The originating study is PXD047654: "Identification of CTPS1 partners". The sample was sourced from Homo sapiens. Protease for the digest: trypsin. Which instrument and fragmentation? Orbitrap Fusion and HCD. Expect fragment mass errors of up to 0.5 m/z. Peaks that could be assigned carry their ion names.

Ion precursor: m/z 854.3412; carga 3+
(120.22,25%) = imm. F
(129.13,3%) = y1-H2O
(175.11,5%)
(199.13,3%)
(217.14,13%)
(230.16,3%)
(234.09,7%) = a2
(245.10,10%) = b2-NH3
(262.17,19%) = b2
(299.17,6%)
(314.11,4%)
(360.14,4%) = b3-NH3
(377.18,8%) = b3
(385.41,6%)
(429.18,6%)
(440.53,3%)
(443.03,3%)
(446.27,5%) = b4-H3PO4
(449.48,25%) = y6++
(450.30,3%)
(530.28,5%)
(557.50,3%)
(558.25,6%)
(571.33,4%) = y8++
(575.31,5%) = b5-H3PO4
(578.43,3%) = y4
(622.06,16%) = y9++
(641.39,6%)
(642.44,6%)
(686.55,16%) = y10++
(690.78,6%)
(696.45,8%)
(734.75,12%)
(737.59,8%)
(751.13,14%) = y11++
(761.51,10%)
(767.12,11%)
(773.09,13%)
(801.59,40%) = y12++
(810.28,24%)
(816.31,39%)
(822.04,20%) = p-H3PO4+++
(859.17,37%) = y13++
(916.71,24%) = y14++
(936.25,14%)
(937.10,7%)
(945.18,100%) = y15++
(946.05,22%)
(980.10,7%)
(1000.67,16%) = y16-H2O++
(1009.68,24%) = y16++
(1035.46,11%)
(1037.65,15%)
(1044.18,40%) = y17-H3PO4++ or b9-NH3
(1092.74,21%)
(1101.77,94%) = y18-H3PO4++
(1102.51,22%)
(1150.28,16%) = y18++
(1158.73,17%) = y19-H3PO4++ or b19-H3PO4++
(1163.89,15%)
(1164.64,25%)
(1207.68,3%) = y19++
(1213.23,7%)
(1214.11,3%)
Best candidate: FNDS(+79.97)EGDDTEETEDYRQFRK - 98%
PTMs: phosphorylation on S4
Error: -0.4 ppm
Backbone bonds with an ion: 14 of 19
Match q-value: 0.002
Source protein: Bcl-2-associated transcription factor 1 (BCLAF1, Q9NYF8)
Observed mass: 2560.002 Da
Order taken from the database: E13-D14, Y15-R16, Q17-K20